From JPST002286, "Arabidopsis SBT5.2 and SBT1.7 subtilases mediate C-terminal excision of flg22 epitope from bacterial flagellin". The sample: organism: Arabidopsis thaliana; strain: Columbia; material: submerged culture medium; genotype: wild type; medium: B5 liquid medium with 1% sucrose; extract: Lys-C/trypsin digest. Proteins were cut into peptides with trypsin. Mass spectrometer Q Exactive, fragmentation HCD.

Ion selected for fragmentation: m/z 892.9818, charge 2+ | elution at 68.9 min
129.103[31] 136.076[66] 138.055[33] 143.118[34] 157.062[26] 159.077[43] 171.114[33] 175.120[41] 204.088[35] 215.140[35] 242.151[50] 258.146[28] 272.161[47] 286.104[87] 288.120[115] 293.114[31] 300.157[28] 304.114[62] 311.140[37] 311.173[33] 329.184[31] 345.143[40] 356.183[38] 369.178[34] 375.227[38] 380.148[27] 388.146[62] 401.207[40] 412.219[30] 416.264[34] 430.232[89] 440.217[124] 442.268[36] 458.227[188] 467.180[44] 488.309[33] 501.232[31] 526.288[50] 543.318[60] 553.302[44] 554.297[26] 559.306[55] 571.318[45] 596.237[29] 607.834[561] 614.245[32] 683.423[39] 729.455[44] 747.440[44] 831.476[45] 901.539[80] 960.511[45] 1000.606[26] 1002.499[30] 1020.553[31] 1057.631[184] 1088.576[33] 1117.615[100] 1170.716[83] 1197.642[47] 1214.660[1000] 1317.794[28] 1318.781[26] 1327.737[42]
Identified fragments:
175.120: y1
747.440: y7
1020.553: y9
1117.615: y10
559.306: y10^2+
1214.660: y11
607.834: y11^2+
1327.737: y12
171.114: b2
272.161: b3
329.184: b4
458.227: b5
1197.642: y11-17
311.173: b4-18
440.217: b5-18
553.302: b6-18
143.118: a2
430.232: a5
159.077: int(TG)
215.140: int(IT)
288.120: int(TGE)
300.157: int(GEI)
401.207: int(ITGE)
Matches:
1. GITGEIPPC[+57.0215]ITSLASLR [almost certain]
Elemental formula: C77H133N21O25S
Explained intensity: 60%
Neutral mass: 1783.949 Da
Order not fixed by the main ion series: G1-I2, C9-I10, T11-L16
Likely also present: SSEYFIGVTAIQIVEK/2 at m/z 892.48, with b3 304.114, y3 375.227, b4 467.180, y4 488.309, b5 614.245, y6 729.455, y8 901.539, y9 1000.606, y10 1057.631, y11 1170.716